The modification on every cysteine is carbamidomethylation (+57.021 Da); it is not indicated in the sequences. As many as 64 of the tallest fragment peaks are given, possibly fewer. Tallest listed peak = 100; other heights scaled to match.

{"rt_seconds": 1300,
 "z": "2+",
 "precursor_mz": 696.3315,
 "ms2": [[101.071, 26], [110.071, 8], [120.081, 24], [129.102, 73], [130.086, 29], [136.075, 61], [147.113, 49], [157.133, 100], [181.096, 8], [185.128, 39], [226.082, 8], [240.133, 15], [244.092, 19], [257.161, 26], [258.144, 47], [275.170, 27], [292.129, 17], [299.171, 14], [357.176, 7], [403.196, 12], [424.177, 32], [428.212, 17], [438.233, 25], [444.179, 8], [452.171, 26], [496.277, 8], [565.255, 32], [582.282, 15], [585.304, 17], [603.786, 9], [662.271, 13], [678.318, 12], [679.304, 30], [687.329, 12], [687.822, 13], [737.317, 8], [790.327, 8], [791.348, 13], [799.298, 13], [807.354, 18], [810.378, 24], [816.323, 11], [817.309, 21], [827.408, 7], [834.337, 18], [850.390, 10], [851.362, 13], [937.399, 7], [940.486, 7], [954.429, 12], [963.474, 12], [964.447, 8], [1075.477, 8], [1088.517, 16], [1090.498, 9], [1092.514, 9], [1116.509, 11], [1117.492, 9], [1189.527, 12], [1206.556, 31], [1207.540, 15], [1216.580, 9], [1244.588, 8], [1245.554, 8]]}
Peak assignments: {"147.113": "y1", "275.170": "y2", "438.233": "y3", "585.304": "y4", "827.408": "y6", "940.486": "y7", "1207.540": "y9", "185.128": "b2", "299.171": "b3", "452.171": "b4", "565.255": "b5", "679.304": "b6", "807.354": "b7", "954.429": "b8", "1117.492": "b9", "1245.554": "b10", "129.102": "y1-H2O", "130.086": "y1-NH3", "257.161": "y2-H2O", "258.144": "y2-NH3", "810.378": "y6-NH3", "1075.477": "y8-H2O", "1189.527": "y9-H2O", "662.271": "b6-NH3", "790.327": "b7-NH3", "937.399": "b8-NH3", "157.133": "a2", "424.177": "a4", "687.329": "prec-H2O^2+", "687.822": "prec-NH3^2+", "292.129": "internal YQ", "101.071": "imm Q", "120.081": "imm F", "136.075": "imm Y"}
Potential peptides: {"ALNEINQFYQK plus an aluminium ion in place of three protons (+23.958 Da), site not determined": 0.90}
Protein: Alpha-S2-casein (CSN1S2, P02663)
Taxon: Bos taurus

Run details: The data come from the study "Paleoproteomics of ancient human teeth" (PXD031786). The analysed material came from Homo sapiens. Sample conditions: material: ancient tooth. Enzyme used for proteolysis: trypsin. Acquired on Orbitrap Exploris 480.